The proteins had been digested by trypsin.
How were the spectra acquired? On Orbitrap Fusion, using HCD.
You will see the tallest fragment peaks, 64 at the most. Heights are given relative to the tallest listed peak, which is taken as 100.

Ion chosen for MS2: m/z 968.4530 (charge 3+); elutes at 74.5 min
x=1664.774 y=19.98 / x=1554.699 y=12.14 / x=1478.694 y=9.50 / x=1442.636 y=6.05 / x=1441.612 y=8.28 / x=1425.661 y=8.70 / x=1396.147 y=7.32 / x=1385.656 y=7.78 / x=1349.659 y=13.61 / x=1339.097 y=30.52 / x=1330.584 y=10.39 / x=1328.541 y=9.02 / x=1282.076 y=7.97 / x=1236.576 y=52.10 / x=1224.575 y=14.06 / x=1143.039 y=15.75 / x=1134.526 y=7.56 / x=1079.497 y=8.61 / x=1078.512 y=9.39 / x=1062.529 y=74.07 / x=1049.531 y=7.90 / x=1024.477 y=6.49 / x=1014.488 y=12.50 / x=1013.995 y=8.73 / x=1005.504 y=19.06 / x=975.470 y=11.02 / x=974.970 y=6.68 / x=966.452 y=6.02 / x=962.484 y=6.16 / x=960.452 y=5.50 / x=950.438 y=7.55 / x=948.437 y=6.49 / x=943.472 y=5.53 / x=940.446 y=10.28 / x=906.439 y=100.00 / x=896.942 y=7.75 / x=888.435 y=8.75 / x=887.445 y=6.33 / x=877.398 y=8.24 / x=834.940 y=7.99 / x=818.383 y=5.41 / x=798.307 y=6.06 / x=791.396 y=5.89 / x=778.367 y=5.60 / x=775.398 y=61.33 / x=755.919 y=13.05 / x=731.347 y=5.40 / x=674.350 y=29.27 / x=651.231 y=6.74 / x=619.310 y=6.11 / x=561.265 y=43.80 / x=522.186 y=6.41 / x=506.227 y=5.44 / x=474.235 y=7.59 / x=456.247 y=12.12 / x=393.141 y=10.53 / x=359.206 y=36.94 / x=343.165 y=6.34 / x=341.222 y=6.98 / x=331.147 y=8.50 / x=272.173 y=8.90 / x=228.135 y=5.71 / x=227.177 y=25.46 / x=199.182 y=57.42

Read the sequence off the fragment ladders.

The neutral mass is 2902.337 Da for the 3+ precursor at m/z 968.4530.

From the C-terminus, the y series, with water plus one proton (19.018) as its origin:
y2 272.173: +253.155 = a gap that could be P + R
y3 359.206: +87.033 = S
y4 474.235: +115.029 = D
y5 561.265: +87.030 = S
y6 674.350: +113.085 = L/I
y7 775.398: +101.048 = T
y8 906.439: +131.041 = M
y9 1005.504: +99.065 = V
y10 1062.529: +57.025 = G
y 1236.576: +174.047 = a mass that would fit S + S
y 1349.659: +113.083 = L/I
y 1478.694: +129.035 = E
y 1664.774: +186.080 = a gap that could be W, or A + D, or E + G
MH+ exceeds the last y ion by 1238.57, corresponding to a gap (residues unknown)

Take a proton (1.007) as the start and read the b series from the N-terminus:
b2 227.177: +226.170 = a mass that would fit L/I + L/I
b3 341.222: +114.045 = N
b4 456.247: +115.025 = D
b5 619.310: +163.063 = Y
b7 877.398: +258.088 = a mass that would fit E + E
b8 1024.477: +147.079 = F
b 1425.661: +401.184 = a gap (residues unknown)
b 1554.699: +129.038 = E

Given the precursor mass, the b ion at 1024.477 and the y ion at 1664.774 break bonds that are 215.10 apart: a gap that could be N + T, or Q + S

These singly charged ions give only part of the sequence: [226.170]NDY[258.088]F[215.10][186.080]EL[174.047]GVMTLSDS[253.155]. Any L could be I.

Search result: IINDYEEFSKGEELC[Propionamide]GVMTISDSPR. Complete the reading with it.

II weighs 226.168, for the gap of 226.170.
EE weighs 258.085, for the gap of 258.088.
SK weighs 215.127, for the gap of 215.10.
GE weighs 186.064, for the gap of 186.080.
C[Propionamide] weighs 174.046, for the gap of 174.047.
PR weighs 253.154, for the gap of 253.155.
The peptide's calculated mass is 2902.336 Da.

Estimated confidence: high
Peak annotations: y2 272.173, y3 359.206, y4 474.235, y5 561.265, y6 674.350, y7 775.398, y8 906.439, y9 1005.504, y10 1062.529, y11 1236.576, y12 1349.659, y13 1478.694, y15 1664.774, y16++ 896.942, y17++ 940.446, y18++ 1013.995, y19++ 1078.512, y20++ 1143.039, y21++ 1224.575, y22++ 1282.076, y23++ 1339.097, b2 227.177, b3 341.222, b4 456.247, b5 619.310, b7 877.398, b8 1024.477, b12 1425.661, b13 1554.699, y8-H2O 888.435, y13-NH3++ 731.347, y20-NH3++ 1134.526, y23-NH3++ 1330.584, a2 199.182, int. IN 228.135, int. C[Propionamide]GV 331.147, int. IND 343.165, int. NDY 393.141, int. INDY 506.227, int. NDYE 522.186, y18++ iso1 1014.488